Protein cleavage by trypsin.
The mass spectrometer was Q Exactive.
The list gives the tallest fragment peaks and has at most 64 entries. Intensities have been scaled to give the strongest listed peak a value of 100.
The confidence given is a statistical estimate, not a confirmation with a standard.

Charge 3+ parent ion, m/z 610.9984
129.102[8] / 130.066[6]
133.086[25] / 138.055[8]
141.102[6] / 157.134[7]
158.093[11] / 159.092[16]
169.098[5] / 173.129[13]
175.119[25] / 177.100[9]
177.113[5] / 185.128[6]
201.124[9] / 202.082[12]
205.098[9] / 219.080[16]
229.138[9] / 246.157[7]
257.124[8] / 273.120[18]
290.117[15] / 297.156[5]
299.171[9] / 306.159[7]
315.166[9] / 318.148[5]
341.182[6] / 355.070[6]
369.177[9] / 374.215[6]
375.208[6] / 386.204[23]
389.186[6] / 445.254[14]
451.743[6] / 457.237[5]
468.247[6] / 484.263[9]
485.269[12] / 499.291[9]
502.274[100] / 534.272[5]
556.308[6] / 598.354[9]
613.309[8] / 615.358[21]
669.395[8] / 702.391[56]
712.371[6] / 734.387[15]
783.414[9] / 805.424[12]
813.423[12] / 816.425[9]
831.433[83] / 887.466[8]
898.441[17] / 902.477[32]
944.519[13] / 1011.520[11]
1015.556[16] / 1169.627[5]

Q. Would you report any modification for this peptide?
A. Yes, it carries oxidation on M8.

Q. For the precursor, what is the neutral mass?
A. Result 1829.973 Da; calc: (m/z − 1.00728) × 3.

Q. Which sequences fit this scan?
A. ISNALVAM[Oxidation]AIESLGAQAR - 0.99

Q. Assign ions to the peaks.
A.
175.119 y1
246.157 y2
374.215 y3
445.254 y4
502.274 y5
615.358 y6
702.391 y7
831.433 y8
944.519 y9
1015.556 y10
201.124 b2
315.166 b3
386.204 b4
499.291 b5
598.354 b6
669.395 b7
816.425 b8
887.466 b9
158.093 y1-NH3
813.423 y8-H2O
1169.627 y12-CH4SO
297.156 b3-H2O
369.177 b4-NH3
173.129 a2
157.134 int(AL-CO)
185.128 int(AL)
202.082 int(SN)
219.080 int(AM[Oxidation])
257.124 int(GAQ)
273.120 int(SNA)
290.117 int(AM[Oxidation]A)
299.171 int(NAL)
318.148 int(VAM[Oxidation])
389.186 int(VAM[Oxidation]A)
Likely also present: WSTESNLIDAVEHTAR, 3+, precursor 610.30. Ions: y4 484.263, y5 613.309, y6 712.371, y7 783.414, y8 898.441, y9 1011.520